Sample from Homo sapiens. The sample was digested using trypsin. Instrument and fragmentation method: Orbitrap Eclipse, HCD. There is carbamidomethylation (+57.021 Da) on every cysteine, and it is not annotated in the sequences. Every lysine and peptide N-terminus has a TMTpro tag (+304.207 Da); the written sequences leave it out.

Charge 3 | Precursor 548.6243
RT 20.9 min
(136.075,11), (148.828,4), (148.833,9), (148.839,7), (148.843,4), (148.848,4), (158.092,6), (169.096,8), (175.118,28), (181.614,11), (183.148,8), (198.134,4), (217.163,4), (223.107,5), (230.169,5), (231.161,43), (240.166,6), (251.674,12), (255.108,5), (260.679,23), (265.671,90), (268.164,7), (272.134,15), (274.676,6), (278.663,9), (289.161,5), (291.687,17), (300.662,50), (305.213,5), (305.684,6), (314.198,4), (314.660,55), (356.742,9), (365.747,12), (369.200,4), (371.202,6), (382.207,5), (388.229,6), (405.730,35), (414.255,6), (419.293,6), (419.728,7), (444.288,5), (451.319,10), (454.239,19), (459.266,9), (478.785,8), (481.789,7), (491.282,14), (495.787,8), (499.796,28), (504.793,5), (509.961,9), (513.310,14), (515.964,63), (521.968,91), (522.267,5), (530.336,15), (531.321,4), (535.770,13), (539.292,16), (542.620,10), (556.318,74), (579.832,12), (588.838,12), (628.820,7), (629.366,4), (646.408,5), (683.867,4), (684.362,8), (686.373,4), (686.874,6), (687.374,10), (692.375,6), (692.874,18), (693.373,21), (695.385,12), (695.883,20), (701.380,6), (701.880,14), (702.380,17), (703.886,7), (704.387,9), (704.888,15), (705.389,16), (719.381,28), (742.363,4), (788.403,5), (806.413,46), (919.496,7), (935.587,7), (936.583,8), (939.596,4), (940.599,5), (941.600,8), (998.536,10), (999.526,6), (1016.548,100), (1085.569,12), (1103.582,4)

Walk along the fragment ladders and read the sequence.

The precursor ion (m/z 548.6243, charge 3+) has a neutral mass of 1642.851 Da.

Start at 19.018 (water plus a proton) and follow the y series from the C-terminus:
y1 175.118: +156.100 = R
y2 289.161: +114.043 = N
y3 388.229: +99.068 = V
y4 459.266: +71.037 = A
y5 556.318: +97.052 = P
y6 719.381: +163.063 = Y
y7 806.413: +87.032 = S
y8 919.496: +113.083 = L/I
y9 1016.548: +97.052 = P
Gap between the last y ion and the whole peptide (MH+): 627.31 = a gap that could be C(+57.02) + Y, after taking off the terminal +304.21

These steps get as far as [627.31]PLSYPAVNR, leaving the gaps open. Mass does not tell L from I, so L stands for either.

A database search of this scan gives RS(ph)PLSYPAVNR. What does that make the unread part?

627.31: (tmtpro)-RS(ph), 627.307 by calculation
Whole peptide: calculated 1642.852 Da, measured 1642.851.

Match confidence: almost certain
Fragment annotation: y9+ at 1016.548; b2-H3PO4++ at 265.671; y5+ at 556.318; precursor-H3PO4+++ at 515.964; b2++ at 314.660; y7+ at 806.413; b1++ at 231.161; y1+ at 175.118; y6+ at 719.381; b5-H2O++ at 454.239; y5-NH3+ at 539.292; b2-H3PO4+ at 530.336; y2-NH3+ at 272.134; b6-H2O++ at 535.770; y10-H3PO4+ at 1085.569; b8-H3PO4++ at 579.832; imm. Y at 136.075; y9-H2O+ at 998.536; precursor-H2O+++ at 542.620; y4+ at 459.266; y5++ at 278.663; int. PA at 169.096; b6-H3PO4++ at 495.787; b8++ at 628.820; int. PAV at 268.164; b4++ at 419.728; y8+ at 919.496; b5-H3PO4++ at 414.255; y1-NH3+ at 158.092; y9-NH3+ at 999.526; y3+ at 388.229; y3-NH3+ at 371.202; int. PAVN at 382.207; y7-H2O+ at 788.403; intact tag at 305.213; y2+ at 289.161; b9-H3PO4++ at 629.366; b3-H3PO4++ at 314.198